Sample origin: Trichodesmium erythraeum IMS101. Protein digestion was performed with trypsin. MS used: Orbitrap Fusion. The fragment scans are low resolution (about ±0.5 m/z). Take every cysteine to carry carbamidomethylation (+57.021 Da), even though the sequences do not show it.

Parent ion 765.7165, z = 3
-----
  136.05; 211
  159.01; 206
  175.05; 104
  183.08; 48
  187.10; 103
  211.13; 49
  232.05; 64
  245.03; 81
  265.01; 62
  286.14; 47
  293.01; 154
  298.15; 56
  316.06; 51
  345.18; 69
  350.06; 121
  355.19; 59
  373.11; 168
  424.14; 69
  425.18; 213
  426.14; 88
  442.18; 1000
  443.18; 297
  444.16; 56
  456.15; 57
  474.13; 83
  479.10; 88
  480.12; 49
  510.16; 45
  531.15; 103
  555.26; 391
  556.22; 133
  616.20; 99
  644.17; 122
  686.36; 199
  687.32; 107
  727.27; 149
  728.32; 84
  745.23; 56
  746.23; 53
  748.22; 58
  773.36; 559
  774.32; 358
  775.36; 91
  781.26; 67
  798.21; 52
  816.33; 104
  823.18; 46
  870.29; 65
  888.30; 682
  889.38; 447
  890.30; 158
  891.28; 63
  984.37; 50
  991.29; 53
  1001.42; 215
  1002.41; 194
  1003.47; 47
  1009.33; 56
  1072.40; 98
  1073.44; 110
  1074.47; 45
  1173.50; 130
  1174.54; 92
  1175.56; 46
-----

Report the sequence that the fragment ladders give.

Precursor m/z 765.7165 at 3+ works out to 2294.128 Da neutral mass.

y ladder as read from the C-terminus, with water plus a proton (19.018) as the base:
y1 175.05: +156.03 = R
y2 232.05: +57.00 = G
y3 345.18: +113.13 = L/I
y4 442.18: +97.00 = P
y5 555.26: +113.08 = L/I
y6 686.36: +131.10 = M
y7 773.36: +87.00 = S
y8 888.30: +114.94 = D
y9 1001.42: +113.12 = L/I
y10 1072.40: +70.98 = A
y11 1173.50: +101.10 = T
Difference between MH+ and the last y ion: 1121.63 = a gap that this step does not resolve

Reading from the N-terminal end, the b series starts at a proton (1.007):
b ion 187.10: +186.09 = a gap (could be W, or A + D, or E + G, or S + V, in either order)
b ion 350.06: +162.96 = Y
b ion 479.10: +129.04 = E
b ion 1009.33: +530.23 = a gap that this step does not resolve

From b 1009.33, y 1173.50 and the neutral mass: 113.31 = L/I

Together the steps give <186.09>YE<530.23>LTALDSMLPLGR, with each open stretch written as its mass. L stands for leucine or isoleucine, which have the same mass.

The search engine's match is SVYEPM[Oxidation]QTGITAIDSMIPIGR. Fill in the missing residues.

Gap 186.09 -> SV (186.100)
Gap 530.23 -> PM[Oxidation]QTG (530.216)
Total: 2294.129 Da calculated, 2294.128 Da from the precursor.

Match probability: 99%
Peak identities:
442.18,y4
888.30,y8
773.36,y7
889.38,y8 13C
555.26,y5
774.32,y7 13C
443.18,y4 13C
1001.42,y9
425.18,y4-NH3
136.05,Y immonium
159.01,a2
686.36,y6
556.22,y5 13C
1173.50,y11
644.17,y12++
350.06,b3
687.32,y6 13C
175.05,y1
187.10,b2
1072.40,y10
1174.54,y11 13C
479.10,b4
424.14,y4-H2O
345.18,y3
232.05,y2
1009.33,b9
991.29,b9-H2O
984.37,y9-NH3